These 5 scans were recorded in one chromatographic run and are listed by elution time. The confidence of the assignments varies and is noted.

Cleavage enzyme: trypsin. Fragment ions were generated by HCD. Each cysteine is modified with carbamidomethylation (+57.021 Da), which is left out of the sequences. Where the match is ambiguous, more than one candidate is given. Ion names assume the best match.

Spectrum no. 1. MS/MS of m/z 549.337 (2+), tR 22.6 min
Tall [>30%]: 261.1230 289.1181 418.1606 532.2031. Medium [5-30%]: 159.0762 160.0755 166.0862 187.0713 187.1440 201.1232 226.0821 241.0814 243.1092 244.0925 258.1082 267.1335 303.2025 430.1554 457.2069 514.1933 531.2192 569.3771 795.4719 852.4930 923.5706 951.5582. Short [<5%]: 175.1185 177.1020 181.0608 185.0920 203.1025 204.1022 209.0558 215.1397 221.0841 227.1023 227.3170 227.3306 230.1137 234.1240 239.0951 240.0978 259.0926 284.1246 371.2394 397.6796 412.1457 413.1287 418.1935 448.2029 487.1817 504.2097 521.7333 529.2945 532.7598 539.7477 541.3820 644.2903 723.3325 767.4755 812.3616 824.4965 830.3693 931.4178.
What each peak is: y3+ 303.2025, y5+ 529.2945, b2+ 215.1397, b3+ 371.2394, b5+ 569.3771, b7+ 795.4719, b8+ 852.4930, b9+ 951.5582, a2+ 187.1440, a5+ 541.3820, a7+ 767.4755, a8+ 824.4965, a9+ 923.5706
Proposed peptides:
#1 TLRVVPEGVK | 90%

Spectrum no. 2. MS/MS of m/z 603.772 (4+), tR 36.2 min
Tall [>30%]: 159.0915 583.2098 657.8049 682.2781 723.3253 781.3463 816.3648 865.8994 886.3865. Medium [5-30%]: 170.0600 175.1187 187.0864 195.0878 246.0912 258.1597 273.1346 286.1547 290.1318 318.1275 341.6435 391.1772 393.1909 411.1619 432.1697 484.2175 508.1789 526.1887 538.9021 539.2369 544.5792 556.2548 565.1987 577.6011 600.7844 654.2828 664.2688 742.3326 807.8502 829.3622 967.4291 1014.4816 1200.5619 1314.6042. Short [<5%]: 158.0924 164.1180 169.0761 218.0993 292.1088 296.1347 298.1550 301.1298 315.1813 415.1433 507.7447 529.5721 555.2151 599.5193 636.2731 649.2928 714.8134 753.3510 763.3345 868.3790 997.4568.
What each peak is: y1+ 175.1187, y3+ 393.1909, y4+ 556.2548, y5+ 742.3326, y6+ 829.3622, y7+ 886.3865, y8+ 1014.4816, y8++ 507.7447, y9+ 1200.5619, y9++ 600.7844, y10+ 1314.6042, y10++ 657.8049, y11++ 723.3253, y12++ 816.3648, y12+++ 544.5792, y13++ 865.8994, y13+++ 577.6011, b2+ 195.0878, b3+ 296.1347, b4+ 411.1619, b5+ 526.1887, b6+ 583.2098, b6++ 292.1088, b7+ 682.2781, b7++ 341.6435, b8+ 781.3463, b8++ 391.1772, b9+ 967.4291, b9++ 484.2175, y1-NH3+ 158.0924, y7-H2O+ 868.3790, y8-NH3+ 997.4568, y10-NH3++ 649.2928, y11-NH3++ 714.8134, y12-NH3++ 807.8502, b5-H2O+ 508.1789, b6-H2O+ 565.1987, b7-H2O+ 664.2688, b8-H2O+ 763.3345, a6+ 555.2151, a7+ 654.2828, a8+ 753.3510, p-NH3++++ 599.5193, internal-MN 246.0912, internal-VW-CO 258.1597, internal-NW-CO 273.1346, internal-VW 286.1547, internal-WM-CO 290.1318, internal-NW 301.1298, internal-WK 315.1813, internal-WM 318.1275, internal-WMN 432.1697, W immonium 159.0915
Proposed peptides:
#1 HGTDDGVVWMNWKGSWYSMR | 99%

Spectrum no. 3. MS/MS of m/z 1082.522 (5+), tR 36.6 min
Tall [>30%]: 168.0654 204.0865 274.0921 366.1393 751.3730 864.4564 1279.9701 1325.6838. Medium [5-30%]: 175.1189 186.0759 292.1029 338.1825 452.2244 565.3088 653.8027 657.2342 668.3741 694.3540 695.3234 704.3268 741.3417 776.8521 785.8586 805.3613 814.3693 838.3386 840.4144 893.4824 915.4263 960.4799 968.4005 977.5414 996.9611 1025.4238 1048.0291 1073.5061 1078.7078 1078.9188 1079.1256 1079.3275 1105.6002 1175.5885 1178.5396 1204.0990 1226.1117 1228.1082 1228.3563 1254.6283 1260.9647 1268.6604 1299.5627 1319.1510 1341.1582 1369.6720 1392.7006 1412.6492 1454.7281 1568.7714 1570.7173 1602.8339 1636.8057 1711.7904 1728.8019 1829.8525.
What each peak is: -
Proposed peptides: unknown
Part of the spectrum fits: AVYTCNEGYQLLGEINYR (2+, m/z 1082.01): y1+ 175.1189, y2+ 338.1825, y3+ 452.2244, y4+ 565.3088, y5+ 694.3540, y6+ 751.3730, b7+ 838.3386, y7+ 864.4564, y8+ 977.5414, y9+ 1105.6002, y10+ 1268.6604, b11+ 1299.5627, y11+ 1325.6838, b12+ 1412.6492, y12+ 1454.7281, y13+ 1568.7714, b15+ 1711.7904, y14+ 1728.8019, y15+ 1829.8525

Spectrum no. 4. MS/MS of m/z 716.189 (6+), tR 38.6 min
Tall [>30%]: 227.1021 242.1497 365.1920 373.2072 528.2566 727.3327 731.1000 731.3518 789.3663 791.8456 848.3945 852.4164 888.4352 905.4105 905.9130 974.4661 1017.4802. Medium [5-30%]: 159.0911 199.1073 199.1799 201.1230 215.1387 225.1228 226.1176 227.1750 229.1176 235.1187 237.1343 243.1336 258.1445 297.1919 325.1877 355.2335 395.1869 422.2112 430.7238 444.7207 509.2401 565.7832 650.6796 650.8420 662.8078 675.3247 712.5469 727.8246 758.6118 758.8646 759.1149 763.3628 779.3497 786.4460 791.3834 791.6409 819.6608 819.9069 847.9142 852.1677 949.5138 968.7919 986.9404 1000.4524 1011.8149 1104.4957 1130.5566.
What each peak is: y3+ 373.2072, y10++ 662.8078, y11++ 727.3327, y12++ 791.8456, y13++ 848.3945, y14++ 905.4105, y15++ 986.9404, y24+++ 974.4661, b2+ 237.1343, b3+ 365.1920, b4+ 528.2566, b5+ 675.3247, b6+ 789.3663, b6++ 395.1869, b7+ 888.4352, b7++ 444.7207, b8+ 1017.4802, b8++ 509.2401, b9+ 1130.5566, b9++ 565.7832, y2-H2O+ 258.1445, b8-NH3+ 1000.4524, internal-PE-CO 199.1073, internal-LI-CO 199.1799, internal-VE-CO 201.1230, internal-EL-CO 215.1387, internal-EL-H2O 225.1228, internal-QP 226.1176, internal-PE 227.1021, internal-LI 227.1750, internal-VE 229.1176, internal-HP 235.1187, internal-IQ 242.1497, internal-EL 243.1336, internal-PGAV 325.1877, internal-LIQ 355.2335, y14++ iso1 905.9130
Proposed peptides:
#1 VHQYFNVELIQPGAVKVYAYYNLEESCTRFYHPEK | 90%

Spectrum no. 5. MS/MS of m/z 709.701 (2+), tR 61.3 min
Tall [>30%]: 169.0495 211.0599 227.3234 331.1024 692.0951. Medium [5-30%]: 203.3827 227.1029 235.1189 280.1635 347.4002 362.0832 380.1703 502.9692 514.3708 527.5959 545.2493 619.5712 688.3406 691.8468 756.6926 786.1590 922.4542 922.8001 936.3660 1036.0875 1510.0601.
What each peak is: -
Proposed peptides: no confident match